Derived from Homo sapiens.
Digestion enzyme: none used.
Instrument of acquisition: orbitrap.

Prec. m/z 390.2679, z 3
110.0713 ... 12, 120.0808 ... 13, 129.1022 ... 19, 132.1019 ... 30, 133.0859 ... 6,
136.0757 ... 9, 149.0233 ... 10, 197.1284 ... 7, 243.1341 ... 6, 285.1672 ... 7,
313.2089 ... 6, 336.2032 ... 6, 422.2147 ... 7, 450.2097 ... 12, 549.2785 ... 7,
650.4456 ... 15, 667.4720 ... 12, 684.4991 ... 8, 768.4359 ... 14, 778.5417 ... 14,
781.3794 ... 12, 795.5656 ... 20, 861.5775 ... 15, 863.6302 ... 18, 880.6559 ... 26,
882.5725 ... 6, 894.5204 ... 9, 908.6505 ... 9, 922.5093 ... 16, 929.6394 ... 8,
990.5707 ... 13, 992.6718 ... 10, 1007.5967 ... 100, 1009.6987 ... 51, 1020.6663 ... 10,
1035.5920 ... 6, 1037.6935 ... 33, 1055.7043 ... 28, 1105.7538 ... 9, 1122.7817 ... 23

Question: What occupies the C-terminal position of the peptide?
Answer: The residue is leucine or isoleucine (L/I).

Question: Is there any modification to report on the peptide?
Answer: No, there is none to report.

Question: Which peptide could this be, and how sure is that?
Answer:
* KRILRKLEL [very high]

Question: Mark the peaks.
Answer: 132.1019 [y1]; 243.1341 [y2-H2O]; 650.4456 [b5-NH3]; 667.4720 [b5]; 778.5417 [b6-NH3]; 795.5656 [b6]; 880.6559 [a7]; 908.6505 [b7]; 1009.6987 [a8]; 1020.6663 [b8-NH3]; 1037.6935 [b8]

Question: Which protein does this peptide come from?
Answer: BRCA2-interacting transcriptional repressor EMSY (EMSY, Q7Z589), residues 17 to 25.

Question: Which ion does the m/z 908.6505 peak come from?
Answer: The peak at m/z 908.6505 belongs to b7, i.e. the first 7 residues (KRILRKL), charge 1+.

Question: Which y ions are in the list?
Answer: y1.